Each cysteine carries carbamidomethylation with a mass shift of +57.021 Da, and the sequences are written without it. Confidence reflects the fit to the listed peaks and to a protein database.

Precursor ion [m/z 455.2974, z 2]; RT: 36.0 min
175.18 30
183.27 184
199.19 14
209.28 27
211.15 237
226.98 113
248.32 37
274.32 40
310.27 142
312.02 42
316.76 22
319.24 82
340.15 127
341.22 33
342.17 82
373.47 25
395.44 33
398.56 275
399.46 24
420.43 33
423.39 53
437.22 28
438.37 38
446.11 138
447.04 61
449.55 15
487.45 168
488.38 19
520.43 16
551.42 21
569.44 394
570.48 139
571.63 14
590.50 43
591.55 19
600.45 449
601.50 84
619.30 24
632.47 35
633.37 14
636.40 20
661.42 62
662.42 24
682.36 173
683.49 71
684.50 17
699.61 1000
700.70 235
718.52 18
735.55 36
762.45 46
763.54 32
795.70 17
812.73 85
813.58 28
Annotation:
ion	m/z
y1+ +R	175.18
y2+ +V	274.32
y3+ +V	373.47
y4+ +N	487.45
y5+ +L	600.45
y6+ +V	699.61
y7+ +L	812.73
b2+ +PL	211.15
b3+ +V	310.27
b4+ +L	423.39
b6+ +NV	636.40
b7+ +V	735.55
a2+	183.27
a4+	395.44
y4+ isotope	488.38
y5+ isotope	601.50
y6+ isotope	700.70
y7+ isotope	813.58
Candidate: PLVLNVVR 99%
Elemental formula: C42H76N12O10; Calculated monoisotopic mass: 908.5807 Da; Error: -0.5 ppm; Share of listed intensity explained: 55%; Bond coverage: 7 of 7; Order taken from the database: none

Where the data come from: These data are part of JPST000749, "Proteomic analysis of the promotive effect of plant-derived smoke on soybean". Recorded for this sample: organism: Glycine max (soybean). The digest was prepared with trypsin. MS used: LTQ Orbitrap. Fragment tolerance: 0.5 m/z.